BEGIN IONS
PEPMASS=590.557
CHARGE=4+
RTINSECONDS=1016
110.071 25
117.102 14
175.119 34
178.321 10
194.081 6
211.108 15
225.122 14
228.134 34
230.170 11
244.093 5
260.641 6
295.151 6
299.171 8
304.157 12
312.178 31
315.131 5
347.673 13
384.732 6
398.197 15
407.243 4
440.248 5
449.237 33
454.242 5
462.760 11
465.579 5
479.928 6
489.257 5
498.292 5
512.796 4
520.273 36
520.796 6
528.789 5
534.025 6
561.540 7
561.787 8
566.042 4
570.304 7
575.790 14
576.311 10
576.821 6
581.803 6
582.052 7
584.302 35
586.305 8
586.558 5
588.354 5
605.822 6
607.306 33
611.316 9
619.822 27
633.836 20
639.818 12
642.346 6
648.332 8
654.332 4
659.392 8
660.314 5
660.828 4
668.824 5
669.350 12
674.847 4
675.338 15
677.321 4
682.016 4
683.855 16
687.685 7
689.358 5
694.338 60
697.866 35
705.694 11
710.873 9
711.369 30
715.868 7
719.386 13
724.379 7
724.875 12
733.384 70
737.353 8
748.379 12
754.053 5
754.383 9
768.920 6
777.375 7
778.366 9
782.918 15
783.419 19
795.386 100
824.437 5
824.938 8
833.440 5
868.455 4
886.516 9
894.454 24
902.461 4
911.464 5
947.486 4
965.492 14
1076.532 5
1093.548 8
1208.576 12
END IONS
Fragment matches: {"110.07": "H immonium", "175.12": "y1+", "211.11": "b2-NH3+", "225.12": "y3++", "228.13": "b2+", "230.17": "cleaved tag", "244.09": "internal QD", "260.64": "y4++", "295.15": "y2-NH3+", "299.17": "b3+", "304.16": "y5++", "312.18": "y2+", "315.13": "internal DQA", "347.67": "y6++", "398.20": "y7++", "449.24": "y3+", "465.58": "b10+++", "489.26": "b11+++", "520.27": "y4+", "586.31": "p-NH3++++", "586.56": "p-NH3++++ iso1", "588.35": "internal TEK[TMT6plex]", "607.31": "y5+", "633.84": "b9++", "659.39": "internal ATEK[TMT6plex]", "660.31": "y12-NH3++", "668.82": "y12++", "687.69": "y16+++", "689.36": "b10-NH3++", "694.34": "y6+", "697.87": "b10++", "711.37": "y17+++", "724.38": "b11-H2O++", "724.88": "b11-NH3++", "733.38": "b11++", "737.35": "y13++", "754.05": "y18+++", "754.38": "y18+++ iso1", "777.38": "y7-H2O+", "778.37": "y7-NH3+", "782.92": "b12++", "783.42": "b12++ iso1", "795.39": "y7+", "824.44": "b13-H2O++", "824.94": "b13-H2O++ iso1", "833.44": "b13++", "886.52": "b6+", "894.45": "y8+", "911.46": "b15-H2O++", "947.49": "y9-H2O+", "965.49": "y9+", "1076.53": "y10-NH3+", "1093.55": "y10+", "1208.58": "y11+"}
Suggested sequence: VQATEK[TMT6plex]HQDQAVTSSAHHR 99%
PTMs: a TMT 6/10/11-plex tag on K6
Molecular formula: C95[13C]4H160N33[15N]O33
Matched intensity: 70%
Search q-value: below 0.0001
Taxon: Homo sapiens
Neutral mass: 2358.199 Da
Residues the ladder does not order: T4-K6

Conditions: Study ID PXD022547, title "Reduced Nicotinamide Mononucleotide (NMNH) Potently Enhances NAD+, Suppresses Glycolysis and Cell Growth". Species: Homo sapiens. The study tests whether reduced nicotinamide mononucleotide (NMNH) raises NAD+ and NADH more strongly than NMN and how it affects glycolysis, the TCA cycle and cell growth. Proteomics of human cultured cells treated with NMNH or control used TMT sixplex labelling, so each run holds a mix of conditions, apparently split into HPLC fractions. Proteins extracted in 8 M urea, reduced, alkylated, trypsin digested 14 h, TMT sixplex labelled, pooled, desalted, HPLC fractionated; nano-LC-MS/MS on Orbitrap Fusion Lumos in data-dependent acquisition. The sample: material: cultured cells. Cleaved with trypsin. The measurements used Orbitrap Fusion Lumos as the mass spectrometer and HCD for fragmentation.